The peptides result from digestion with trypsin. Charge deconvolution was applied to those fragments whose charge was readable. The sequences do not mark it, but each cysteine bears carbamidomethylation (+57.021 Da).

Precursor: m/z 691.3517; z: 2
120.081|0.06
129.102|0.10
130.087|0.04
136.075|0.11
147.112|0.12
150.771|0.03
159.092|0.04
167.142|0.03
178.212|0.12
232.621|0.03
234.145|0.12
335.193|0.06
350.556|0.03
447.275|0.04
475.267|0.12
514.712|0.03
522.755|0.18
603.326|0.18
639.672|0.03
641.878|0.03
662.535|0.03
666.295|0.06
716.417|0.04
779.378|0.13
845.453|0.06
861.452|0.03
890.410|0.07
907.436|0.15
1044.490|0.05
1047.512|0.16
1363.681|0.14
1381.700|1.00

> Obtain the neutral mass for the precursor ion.
M = (m/z − 1.00728) × 2 = 1380.689 Da.

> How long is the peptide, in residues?
12 residues.

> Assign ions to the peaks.
1381.700: p | 603.326: b5 | 522.755: y9++ | 1047.512: b9 | 907.436: y8 | 779.378: y7 | 147.112: y1 | 234.145: y2 | 475.267: b4 | 129.102: y1-H2O | 890.410: y8-NH3 | 845.453: b7 | 335.193: y3 | 666.295: y6 | 1044.490: y9 | 716.417: b6 | 447.275: a4 | 130.087: y1-NH3

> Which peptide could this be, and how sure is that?
- [-17.0265]-QLLHQLESDTSK [0.99]